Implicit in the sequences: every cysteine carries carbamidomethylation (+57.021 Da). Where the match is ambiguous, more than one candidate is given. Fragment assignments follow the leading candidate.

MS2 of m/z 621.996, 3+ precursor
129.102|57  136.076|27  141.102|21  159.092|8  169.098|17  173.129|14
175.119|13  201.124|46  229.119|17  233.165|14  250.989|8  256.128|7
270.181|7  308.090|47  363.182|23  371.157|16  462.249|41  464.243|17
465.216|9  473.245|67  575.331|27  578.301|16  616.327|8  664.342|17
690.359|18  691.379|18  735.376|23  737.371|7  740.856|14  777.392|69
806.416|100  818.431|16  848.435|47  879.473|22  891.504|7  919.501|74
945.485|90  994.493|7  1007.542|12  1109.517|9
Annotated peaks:
- 175.119: y1
- 363.182: y3
- 462.249: y4
- 575.331: y5
- 690.359: y6
- 777.392: y7
- 848.435: y8
- 945.485: y9
- 473.245: y9^2
- 818.431: y16^2
- 229.119: b2
- 664.342: b6
- 735.376: b7
- 806.416: b8
- 919.501: b9
- 464.243: y9-H2O^2
- 201.124: a2
- 891.504: a9
- 616.327: precursor-NH3^3
- 141.102: int. PA-CO
- 169.098: int. PA
- 256.128: int. PAS
- 270.181: int. IVG
- 371.157: int. PASD
Possible peptides:
#1 DLLANHAAIPASDIVGMR (firm)
Theoretical neutral mass: 1862.9673 Da | Matched intensity: 73% | Stretches of unproven order: D1-L2, L3-H6, G16-M17

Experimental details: Protein cleavage by trypsin. The mass spectrometer was Q Exactive.